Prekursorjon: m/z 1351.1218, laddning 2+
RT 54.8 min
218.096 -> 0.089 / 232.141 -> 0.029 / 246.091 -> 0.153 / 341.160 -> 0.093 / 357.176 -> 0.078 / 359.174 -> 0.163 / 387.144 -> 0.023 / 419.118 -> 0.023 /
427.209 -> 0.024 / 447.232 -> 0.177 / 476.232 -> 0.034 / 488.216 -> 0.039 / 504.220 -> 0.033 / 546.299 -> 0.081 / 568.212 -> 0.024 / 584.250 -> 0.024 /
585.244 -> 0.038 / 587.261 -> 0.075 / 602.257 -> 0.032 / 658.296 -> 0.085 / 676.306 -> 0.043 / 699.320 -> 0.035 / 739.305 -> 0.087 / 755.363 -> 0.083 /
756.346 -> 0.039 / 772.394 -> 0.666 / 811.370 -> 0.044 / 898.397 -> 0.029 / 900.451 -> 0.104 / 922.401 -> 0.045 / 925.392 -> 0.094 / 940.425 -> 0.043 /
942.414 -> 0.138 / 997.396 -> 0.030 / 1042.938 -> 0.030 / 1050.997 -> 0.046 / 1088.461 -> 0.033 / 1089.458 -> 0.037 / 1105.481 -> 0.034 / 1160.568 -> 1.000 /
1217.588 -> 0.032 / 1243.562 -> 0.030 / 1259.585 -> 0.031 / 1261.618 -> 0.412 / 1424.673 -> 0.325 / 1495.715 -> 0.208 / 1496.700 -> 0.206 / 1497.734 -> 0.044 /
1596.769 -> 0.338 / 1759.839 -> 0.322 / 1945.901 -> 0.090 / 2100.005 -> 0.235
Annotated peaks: 232.141 [y2] | 447.232 [y4] | 546.299 [y5] | 772.394 [y7] | 900.451 [y8] | 1160.568 [y10] | 1261.618 [y11] | 1424.673 [y12] | 1495.715 [y13] | 1596.769 [y14] | 1759.839 [y15] | 1945.901 [y16] | 2100.005 [y18] | 246.091 [b2] | 359.174 [b3] | 488.216 [b4] | 602.257 [b5] | 699.320 [b6] | 756.346 [b7] | 942.414 [b8] | 1105.481 [b9] | 755.363 [y7-NH3] | 341.160 [b3-H2O] | 584.250 [b5-H2O] | 585.244 [b5-NH3] | 739.305 [b7-NH3] | 925.392 [b8-NH3] | 1088.461 [b9-NH3] | 218.096 [a2] | 357.176 [internal LEN] | 504.220 [internal PGWY] | 676.306 [internal PGWYTA] | 1089.458 [b9-NH3 iso1]
Proposed sequence: NMLENPGWYTAYTPYQPEVSQGR
Chance of being right: 99%
Molecular formula: C121H173N31O38S
Intensity explained: 86%
Bonds covered: 17 of 22
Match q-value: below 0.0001
Precursor neutral mass: 2700.229 Da
Residues the ladder does not order: N1-M2, P14-Y15, P17-E18, S20-Q21, G22-R23

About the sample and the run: Enzyme: trypsin. Instrument: Q Exactive HF; fragmentation: HCD.